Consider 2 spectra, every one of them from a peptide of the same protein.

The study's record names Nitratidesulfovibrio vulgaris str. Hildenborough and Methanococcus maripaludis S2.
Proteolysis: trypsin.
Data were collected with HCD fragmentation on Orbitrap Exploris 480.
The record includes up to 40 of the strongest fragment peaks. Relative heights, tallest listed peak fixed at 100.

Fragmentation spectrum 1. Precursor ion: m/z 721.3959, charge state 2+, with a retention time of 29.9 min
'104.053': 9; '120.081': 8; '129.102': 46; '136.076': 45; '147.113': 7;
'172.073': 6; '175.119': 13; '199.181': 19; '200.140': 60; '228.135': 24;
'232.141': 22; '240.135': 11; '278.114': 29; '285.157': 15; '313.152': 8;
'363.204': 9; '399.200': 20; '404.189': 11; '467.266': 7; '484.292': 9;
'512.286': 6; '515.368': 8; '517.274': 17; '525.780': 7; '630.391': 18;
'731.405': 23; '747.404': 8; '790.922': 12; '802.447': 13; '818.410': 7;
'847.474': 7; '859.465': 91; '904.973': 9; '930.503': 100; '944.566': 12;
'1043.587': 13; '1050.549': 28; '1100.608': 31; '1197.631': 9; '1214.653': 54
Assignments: 175.12 y1 +R, 232.14 y2 +G, 404.19 y4 +GD, 517.27 y5 +L, 731.41 y7 +TI, 802.45 y8 +A, 859.47 y9 +G, 930.50 y10 +A, 1043.59 y11 +L, 1100.61 y12 +G, 1214.65 y13 +N, 228.14 b2 +NI, 399.20 b4 +NG, 512.29 b5 +L, 1197.63 y13-NH3, 200.14 a2, 484.29 a5, 172.07 internal NG, 285.16 internal ING
Best candidate: NINGLAGATILGDGR
Assignment confidence: very strong
Close rivals: none in contention

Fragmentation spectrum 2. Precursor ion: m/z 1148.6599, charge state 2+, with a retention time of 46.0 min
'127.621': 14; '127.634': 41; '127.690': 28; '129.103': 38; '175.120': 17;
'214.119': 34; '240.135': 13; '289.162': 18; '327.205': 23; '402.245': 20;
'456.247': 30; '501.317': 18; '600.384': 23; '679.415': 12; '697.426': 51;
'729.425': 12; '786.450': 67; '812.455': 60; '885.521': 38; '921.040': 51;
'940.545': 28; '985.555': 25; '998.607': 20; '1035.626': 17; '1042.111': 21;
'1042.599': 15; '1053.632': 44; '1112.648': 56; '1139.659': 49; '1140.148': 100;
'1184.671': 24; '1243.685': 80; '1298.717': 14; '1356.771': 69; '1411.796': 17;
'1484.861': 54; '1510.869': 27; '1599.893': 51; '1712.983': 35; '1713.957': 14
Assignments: 175.12 y1 +R, 289.16 y2 +N, 402.25 y3 +I, 501.32 y4 +V, 600.38 y5 +V, 729.43 y6 +E, 786.45 y7 +G, 885.52 y8 +V, 998.61 y9 +L, 1112.65 y10 +N, 1243.69 y11 +M, 1356.77 y12 +L, 1484.86 y13 +K, 1599.89 y14 +D, 1712.98 y15 +L, 921.04 y16^2 +K, 985.56 y17^2 +E, 1042.11 y18^2 +I, 214.12 b2 +VN, 327.21 b3 +I, 456.25 b4 +E, 697.43 b6 +KL, 812.46 b7 +D, 940.55 b8 +K, 1053.63 b9 +L, 1184.67 b10 +M, 1298.72 b11 +N, 1411.80 b12 +L, 1510.87 b13 +V, 679.42 b6-H2O, 1035.63 b9-H2O, 1139.66 parent-H2O^2, 1140.15 parent-NH3^2
Best candidate: VNIEKLDKLMNLVGEVVINR
Assignment confidence: very strong
Close rivals: none in contention

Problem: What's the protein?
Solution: Chemotaxis protein CheA (cheA, Q6LYR1, Methanococcus maripaludis).

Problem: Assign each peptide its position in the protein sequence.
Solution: VNIEKLDKLMNLVGEVVINR (548-567), NINGLAGATILGDGR (896-910).

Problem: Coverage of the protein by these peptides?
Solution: The protein has 920 residues and they cover 35 of them (4%).